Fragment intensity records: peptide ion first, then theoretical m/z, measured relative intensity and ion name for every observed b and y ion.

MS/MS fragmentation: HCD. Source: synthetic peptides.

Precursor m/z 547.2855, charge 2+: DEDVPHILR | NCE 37
175.119 14 y1
245.077 53 b2
269.677 17 y4++
288.203 8 y2
318.203 31 y5++
360.104 69 b3
367.737 1 y6++
401.287 14 y3
538.346 15 y4
635.399 100 y5
734.467 8 y6
849.494 9 y7

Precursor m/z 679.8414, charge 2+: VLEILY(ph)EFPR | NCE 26
175.119 4 y1
213.160 64 b2
272.172 22 y2
342.202 62 b3
419.240 13 y3
452.702 31 y6++
455.286 23 b4
509.244 20 y7++
548.283 15 y4
568.370 6 b5
573.765 9 y8++
630.307 12 y9++
791.312 69 y5
811.400 4 b6
904.396 100 y6
940.443 1 b7
1017.481 73 y7
1146.523 61 y8
1259.607 4 y9

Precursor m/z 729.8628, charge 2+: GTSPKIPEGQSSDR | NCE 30
175.119 5 y1
438.196 1 y8++
471.256 5 b5
494.738 1 y9++
558.786 1 y10++
584.340 29 b6
607.312 23 y11++
649.290 5 y6
650.828 7 y12++
778.333 2 y7
875.385 100 y8
988.469 14 y9
1116.564 3 y10
1213.617 4 y11
1284.607 2 b13

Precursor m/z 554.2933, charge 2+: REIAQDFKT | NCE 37
248.160 10 y2
286.151 3 b2
299.669 1 b5++
395.229 3 y3
399.235 7 b3
470.272 11 b4
598.331 10 b5
713.358 100 b6
860.426 14 b7

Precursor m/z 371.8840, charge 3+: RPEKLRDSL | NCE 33
132.102 26 y1
219.134 10 y2
254.161 100 b2
312.695 4 b5++
366.224 3 y6++
383.204 47 b3
390.746 16 b6++
430.745 3 y7++
448.259 49 b7++
479.272 6 y8++
490.262 79 y4
491.775 27 b8++
511.299 27 b4
603.346 91 y5
624.383 5 b5
731.441 16 y6
860.484 7 y7
957.536 5 y8

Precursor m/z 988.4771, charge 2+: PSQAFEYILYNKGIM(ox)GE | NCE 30
185.092 18 b2
313.151 87 b3
352.117 44 y3
384.188 100 b4
531.256 36 b5
650.318 45 y6
660.299 49 b6
723.353 15 y12++
764.361 58 y7
823.362 54 b7
927.424 62 y8
936.446 41 b8
1040.508 65 y9
1049.530 18 b9
1153.592 31 y10
1316.656 31 y11
1445.698 18 y12
1592.766 18 y13